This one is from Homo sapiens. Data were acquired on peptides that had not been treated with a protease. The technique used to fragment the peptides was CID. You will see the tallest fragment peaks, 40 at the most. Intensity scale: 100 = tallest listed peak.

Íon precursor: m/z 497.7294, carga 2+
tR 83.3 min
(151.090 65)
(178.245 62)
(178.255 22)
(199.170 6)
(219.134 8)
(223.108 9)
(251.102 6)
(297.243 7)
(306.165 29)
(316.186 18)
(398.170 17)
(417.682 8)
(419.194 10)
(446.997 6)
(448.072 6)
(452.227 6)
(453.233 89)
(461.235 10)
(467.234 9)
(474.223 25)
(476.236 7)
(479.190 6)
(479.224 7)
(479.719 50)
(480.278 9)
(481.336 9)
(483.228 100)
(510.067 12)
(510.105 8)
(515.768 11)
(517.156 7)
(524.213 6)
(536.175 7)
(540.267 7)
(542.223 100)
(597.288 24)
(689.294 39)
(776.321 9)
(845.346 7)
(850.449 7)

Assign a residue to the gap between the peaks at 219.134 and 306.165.
Gap: 87.031 | Match: serine (S) | Residue mass: 87.032

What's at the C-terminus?
Leucine or isoleucine, L/I.

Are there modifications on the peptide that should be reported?
The answer is no.

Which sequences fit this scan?
* SYFGSFSSL [almost certain]

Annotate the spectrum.
  219.134 y2
  306.165 y3
  453.233 y4
  540.267 y5
  597.288 y6
  251.102 b2
  398.170 b3
  542.223 b5
  689.294 b6
  776.321 b7
  524.213 b5-18
  845.346 b8-18
  223.108 a2

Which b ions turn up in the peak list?
b2, b3, b5, b6 and b7.